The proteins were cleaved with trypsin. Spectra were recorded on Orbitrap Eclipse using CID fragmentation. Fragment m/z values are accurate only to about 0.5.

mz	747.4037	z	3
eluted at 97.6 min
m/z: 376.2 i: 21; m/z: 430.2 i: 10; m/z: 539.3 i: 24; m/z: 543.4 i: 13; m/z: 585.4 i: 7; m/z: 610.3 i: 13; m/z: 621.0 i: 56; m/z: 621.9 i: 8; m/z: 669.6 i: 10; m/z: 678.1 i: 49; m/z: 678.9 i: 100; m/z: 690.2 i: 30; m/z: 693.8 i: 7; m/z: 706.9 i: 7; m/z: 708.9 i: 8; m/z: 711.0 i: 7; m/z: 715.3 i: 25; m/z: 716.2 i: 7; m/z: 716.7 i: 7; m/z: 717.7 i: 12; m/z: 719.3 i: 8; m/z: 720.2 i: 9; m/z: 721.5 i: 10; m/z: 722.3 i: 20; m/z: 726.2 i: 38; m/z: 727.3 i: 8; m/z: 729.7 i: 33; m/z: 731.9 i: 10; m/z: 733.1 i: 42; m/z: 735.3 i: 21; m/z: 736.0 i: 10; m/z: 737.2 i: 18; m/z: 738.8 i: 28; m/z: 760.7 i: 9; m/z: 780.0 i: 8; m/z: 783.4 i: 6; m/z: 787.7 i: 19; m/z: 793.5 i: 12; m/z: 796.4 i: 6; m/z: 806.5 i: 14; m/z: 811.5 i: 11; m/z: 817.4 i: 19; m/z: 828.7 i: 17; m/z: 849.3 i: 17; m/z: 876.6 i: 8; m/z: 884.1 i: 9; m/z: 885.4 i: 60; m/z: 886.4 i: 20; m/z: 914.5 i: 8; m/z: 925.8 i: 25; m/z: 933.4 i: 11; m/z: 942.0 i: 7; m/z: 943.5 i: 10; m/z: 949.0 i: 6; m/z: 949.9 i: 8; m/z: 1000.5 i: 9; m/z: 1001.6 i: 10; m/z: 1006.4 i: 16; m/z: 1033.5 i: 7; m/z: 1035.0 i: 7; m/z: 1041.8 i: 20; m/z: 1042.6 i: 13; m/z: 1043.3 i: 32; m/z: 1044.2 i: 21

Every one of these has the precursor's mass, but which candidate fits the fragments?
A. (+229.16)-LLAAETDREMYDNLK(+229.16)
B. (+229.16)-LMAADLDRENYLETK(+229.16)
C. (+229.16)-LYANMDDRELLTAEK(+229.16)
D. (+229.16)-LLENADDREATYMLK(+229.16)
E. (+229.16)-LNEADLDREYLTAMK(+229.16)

Option D. b and y ions matched to peaks: 8 for A, 7 for B, 5 for C, 15 for D and 9 for E.

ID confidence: 99%
Ions assigned: 885.4: b6 | 621.0: y8++ | 678.1: y9++ | 729.7: b11++ | 376.2: y1 | 886.4: b6 isotope | 828.7: y12++ | 736.0: y10++ | 1000.5: b7 | 949.9: y14++ | 876.6: b13++ | 585.4: b3 | 783.4: y4